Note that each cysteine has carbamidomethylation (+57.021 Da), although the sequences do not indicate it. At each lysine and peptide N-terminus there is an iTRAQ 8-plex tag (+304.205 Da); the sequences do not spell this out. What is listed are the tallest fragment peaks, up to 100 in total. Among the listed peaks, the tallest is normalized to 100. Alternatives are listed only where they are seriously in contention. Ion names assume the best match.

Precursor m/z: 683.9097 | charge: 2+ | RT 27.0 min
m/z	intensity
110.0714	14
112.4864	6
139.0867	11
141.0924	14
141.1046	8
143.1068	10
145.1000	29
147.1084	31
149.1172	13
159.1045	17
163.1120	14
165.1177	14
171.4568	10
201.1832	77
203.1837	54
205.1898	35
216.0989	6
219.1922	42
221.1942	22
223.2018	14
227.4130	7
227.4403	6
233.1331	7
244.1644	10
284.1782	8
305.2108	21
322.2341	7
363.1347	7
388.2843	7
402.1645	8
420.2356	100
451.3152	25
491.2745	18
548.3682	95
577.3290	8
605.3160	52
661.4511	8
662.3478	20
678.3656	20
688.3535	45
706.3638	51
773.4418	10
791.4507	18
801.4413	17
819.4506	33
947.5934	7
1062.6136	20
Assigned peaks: y1 +K 451.3152, y2 +P 548.3682, y3 +L 661.4511, b1 +D 420.2356, b2 +A 491.2745, b3 +N 605.3160, b4 +T 706.3638, b5 +L 819.4506, b4-H2O 688.3535, b5-H2O 801.4413, a4 678.3656, a5 791.4507, int(NT) 216.0989, cleaved tag 305.2108
Sequences that fit:
* DANTLPK [99%]
Modifications: only the fixed ones
Calculated mass: 1365.8077 Da
Explained intensity: 47%
Backbone bonds with an ion: 6 of 6
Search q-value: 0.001
Precursor neutral mass: 1365.805 Da

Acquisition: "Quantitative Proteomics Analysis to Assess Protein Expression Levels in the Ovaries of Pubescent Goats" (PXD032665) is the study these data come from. Taxonomy: Capra hircus. Sample conditions: strain: Anhui white goat; material: ovary; itraq mix: prepubertal and pubertal ovaries. The digestion used trypsin. MS instrument: Q Exactive HF.